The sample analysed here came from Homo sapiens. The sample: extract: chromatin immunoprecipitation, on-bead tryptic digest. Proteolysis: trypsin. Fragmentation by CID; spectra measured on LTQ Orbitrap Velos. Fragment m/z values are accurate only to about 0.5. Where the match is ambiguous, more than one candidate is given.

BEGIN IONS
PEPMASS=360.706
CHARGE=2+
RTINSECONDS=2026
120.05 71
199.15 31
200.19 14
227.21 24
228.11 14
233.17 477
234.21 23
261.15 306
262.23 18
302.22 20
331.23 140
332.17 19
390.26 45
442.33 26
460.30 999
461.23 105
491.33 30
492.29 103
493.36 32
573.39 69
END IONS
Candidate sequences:
  PYAKGGK, 45%
  GGFQALK, 30%
More than one peptide fits the precursor and some of the fragments.
Marked peaks for the leading candidate: 460.30 = y5, 233.17 = a2, 261.15 = y3 or b2, 461.23 = y5 isotope